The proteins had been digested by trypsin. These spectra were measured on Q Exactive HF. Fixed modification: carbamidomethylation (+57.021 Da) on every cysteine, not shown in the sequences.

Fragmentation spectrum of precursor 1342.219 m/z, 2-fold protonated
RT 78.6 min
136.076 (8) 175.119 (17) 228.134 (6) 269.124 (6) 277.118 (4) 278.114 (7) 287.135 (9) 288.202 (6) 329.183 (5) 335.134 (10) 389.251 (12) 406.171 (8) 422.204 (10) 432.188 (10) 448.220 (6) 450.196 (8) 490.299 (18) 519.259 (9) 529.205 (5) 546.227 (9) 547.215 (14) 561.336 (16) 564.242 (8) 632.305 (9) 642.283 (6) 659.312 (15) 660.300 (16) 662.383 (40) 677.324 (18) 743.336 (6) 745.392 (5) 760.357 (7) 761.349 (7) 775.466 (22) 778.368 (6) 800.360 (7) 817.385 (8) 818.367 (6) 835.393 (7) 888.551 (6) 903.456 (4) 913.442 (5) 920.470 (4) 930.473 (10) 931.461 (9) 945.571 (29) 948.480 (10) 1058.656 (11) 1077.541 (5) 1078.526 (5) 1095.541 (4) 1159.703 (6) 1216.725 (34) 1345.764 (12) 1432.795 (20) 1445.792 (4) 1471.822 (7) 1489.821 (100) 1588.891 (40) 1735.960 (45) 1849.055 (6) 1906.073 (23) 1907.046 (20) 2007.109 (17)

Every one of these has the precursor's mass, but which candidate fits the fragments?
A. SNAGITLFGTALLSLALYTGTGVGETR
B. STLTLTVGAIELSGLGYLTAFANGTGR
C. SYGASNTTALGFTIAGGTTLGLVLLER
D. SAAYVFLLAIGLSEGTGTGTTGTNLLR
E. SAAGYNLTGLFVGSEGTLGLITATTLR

Answer: E

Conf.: firm
Peak labels: 1489.821 (y15), 1735.960 (y17), 662.383 (y6), 1588.891 (y16), 1216.725 (y12), 945.571 (y9), 1906.073 (y19), 775.466 (y7), 1432.795 (y14), 677.324 (b7), 490.299 (y4), 2007.109 (y20), 175.119 (y1), 561.336 (y5), 660.300 (b7-NH3), 659.312 (b7-H2O), 547.215 (b6-NH3), 389.251 (y3), 1345.764 (y13), 1058.656 (y10), 422.204 (a5), 432.188 (b5-H2O), 335.134 (GYN internal), 948.480 (b10), 930.473 (b10-H2O), 546.227 (b6-H2O), 287.135 (b4), 406.171 (AGYN internal), 450.196 (b5), 564.242 (b6), 136.076 (Imm-Y), 817.385 (b9-H2O), 278.114 (YN internal), 835.393 (b9), 761.349 (b8-NH3), 760.357 (b8-H2O), 1471.822 (y15-H2O), 288.202 (y2), 269.124 (b4-H2O), 778.368 (b8), 888.551 (y8), 448.220 (GYNL internal), 1849.055 (y18), 1159.703 (y11), 228.134 (NL internal), 818.367 (b9-NH3), 1078.526 (b11-NH3), 1077.541 (b11-H2O), 329.183 (NLT internal), 1095.541 (b11)